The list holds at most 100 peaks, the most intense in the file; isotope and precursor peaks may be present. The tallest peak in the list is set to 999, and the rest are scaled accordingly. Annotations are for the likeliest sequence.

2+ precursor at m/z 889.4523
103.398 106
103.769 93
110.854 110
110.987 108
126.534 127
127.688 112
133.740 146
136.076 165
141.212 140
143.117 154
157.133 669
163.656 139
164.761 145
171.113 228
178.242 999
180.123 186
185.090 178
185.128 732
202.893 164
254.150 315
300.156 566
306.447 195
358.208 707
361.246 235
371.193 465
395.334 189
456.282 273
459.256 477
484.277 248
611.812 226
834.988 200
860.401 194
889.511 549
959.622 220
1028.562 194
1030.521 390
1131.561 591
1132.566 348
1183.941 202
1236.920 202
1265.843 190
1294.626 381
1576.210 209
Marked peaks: 358.21 y_3, 459.26 y_4, 1030.52 y_10, 1131.56 y_11, 1294.63 y_12, 185.13 b_2, 371.19 b_4, 484.28 b_5, 157.13 a_2, 456.28 a_5, 143.12 internal-GI-CO, 171.11 internal-GI, 300.16 internal-LAD, 136.08 immonium Y, 1132.57 y_11 isotope
Leading candidate: ALADLYTGINSAETPNK (98%)
Modifications: none
Chemical formula: C77H124N20O28
Monoisotopic mass: 1776.8894 Da
Mass error: +0.4 ppm
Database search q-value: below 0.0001
Residues whose order the peaks leave open: A1-L2, A3-D4, G8-E13, P15-K17

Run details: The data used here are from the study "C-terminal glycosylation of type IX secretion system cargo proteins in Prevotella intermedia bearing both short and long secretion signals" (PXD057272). Taxon: Prevotella intermedia ATCC 25611 = DSM 20706. Sample details: strain: ATCC 25611; medium: brain-heart infusion and tryptic soy broth with hemin, vitamin K and cysteine; time: 24 h growth. Digestion enzyme: trypsin. The mass spectrometer was Orbitrap Fusion Lumos.